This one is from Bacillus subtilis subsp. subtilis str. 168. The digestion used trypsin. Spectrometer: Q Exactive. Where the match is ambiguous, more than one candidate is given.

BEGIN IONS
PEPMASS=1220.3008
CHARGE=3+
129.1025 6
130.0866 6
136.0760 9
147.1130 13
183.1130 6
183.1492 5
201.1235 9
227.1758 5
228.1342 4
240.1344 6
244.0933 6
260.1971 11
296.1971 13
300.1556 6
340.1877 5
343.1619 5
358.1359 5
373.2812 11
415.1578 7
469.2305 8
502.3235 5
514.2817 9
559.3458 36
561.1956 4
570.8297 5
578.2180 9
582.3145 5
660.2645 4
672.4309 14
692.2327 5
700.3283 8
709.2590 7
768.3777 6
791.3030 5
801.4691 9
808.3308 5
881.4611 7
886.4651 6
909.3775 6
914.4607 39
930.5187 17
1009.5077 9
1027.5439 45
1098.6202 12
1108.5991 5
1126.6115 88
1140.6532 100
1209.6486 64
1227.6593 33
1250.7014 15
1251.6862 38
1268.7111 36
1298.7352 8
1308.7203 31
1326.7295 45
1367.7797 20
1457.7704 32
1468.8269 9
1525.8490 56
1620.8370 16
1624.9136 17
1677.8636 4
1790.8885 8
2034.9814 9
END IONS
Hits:
#1 EALRDDTILVTVMYGNNEVGTVQPIEEIGELLK	99%
Monoisotopic mass: 3657.8811 Da | Precursor mass error: -0.2 ppm | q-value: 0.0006 | Organism: Bacillus subtilis | Neutral mass: 3657.881 Da | Order taken from the database: E1-D6, T7-I8, N16-E18, P24-I25
Peaks accounted for: 147.1130 y1; 260.1971 y2; 373.2812 y3; 502.3235 y4; 559.3458 y5; 672.4309 y6; 801.4691 y7; 930.5187 y8; 1140.6532 y10; 570.8297 y10++; 1268.7111 y11; 1367.7797 y12; 1468.8269 y13; 1525.8490 y14; 1624.9136 y15; 700.3283 b6; 914.4607 b8; 1027.5439 b9; 1126.6115 b10; 1227.6593 b11; 1326.7295 b12; 1457.7704 b13; 1620.8370 b14; 1677.8636 b15; 2034.9814 b18; 129.1025 y1-H2O; 130.0866 y1-NH3; 1250.7014 y11-H2O; 1251.6862 y11-NH3; 1108.5991 b10-H2O; 1209.6486 b11-H2O; 1308.7203 b12-H2O; 886.4651 a8; 1098.6202 a10; 1298.7352 a12; 183.1130 internal VT-H2O; 201.1235 internal VT; 227.1758 internal IL; 228.1342 internal VQ; 244.0933 internal NE; 300.1556 internal EIG; 340.1877 internal PIE; 343.1619 internal NEV; 358.1359 internal NNE; 415.1578 internal GNNE; 469.2305 internal PIEE; 582.3145 internal PIEEI; 136.0760 Imm-Y